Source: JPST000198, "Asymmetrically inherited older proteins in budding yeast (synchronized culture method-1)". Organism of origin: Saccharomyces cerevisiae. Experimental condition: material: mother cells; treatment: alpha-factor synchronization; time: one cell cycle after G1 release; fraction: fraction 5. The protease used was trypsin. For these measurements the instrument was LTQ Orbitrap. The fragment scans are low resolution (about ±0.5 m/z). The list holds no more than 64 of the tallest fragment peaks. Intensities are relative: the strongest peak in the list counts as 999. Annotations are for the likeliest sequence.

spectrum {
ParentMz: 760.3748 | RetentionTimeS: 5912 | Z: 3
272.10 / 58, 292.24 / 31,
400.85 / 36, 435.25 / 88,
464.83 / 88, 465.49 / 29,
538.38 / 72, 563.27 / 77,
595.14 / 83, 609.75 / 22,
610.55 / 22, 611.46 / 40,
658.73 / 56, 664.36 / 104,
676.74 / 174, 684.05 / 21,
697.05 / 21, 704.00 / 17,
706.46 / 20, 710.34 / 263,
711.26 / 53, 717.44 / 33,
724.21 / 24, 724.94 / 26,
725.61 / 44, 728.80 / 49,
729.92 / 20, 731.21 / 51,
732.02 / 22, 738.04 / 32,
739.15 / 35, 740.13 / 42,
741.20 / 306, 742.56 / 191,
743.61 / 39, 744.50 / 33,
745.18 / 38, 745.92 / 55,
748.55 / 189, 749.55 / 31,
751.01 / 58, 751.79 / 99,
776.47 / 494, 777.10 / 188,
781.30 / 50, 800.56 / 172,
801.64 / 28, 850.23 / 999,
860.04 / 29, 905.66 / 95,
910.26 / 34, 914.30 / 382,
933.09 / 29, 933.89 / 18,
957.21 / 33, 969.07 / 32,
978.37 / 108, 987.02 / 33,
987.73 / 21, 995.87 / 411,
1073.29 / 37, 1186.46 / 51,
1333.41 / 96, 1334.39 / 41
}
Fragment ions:
- 800.56: y7
- 538.38: y9++ +FK
- 595.14: y10++ +L
- 741.20: y12++ +EY
- 776.47: y13++ +A
- 850.23: y14++ +F
- 914.30: y15++ +Q
- 995.87: y16++ +Y
- 664.36: y16+++
- 272.10: b2-H2O
- 435.25: b3-H2O
- 563.27: b4-H2O
- 710.34: b5-H2O
- 781.30: b6-H2O
- 1186.46: b9-H2O
- 1333.41: b10-H2O
- 464.83: y8++ or b7++
- 676.74: y11++ or b10++
- 801.64: y7 M+1
- 1334.39: b10-H2O M+1
Assignment: EC[Carbamidomethyl]YQFAEYLFKPQLISDK, confident, 99%
Monoisotopic mass: 2278.0980 Da
Bonds covered: 8 of 17
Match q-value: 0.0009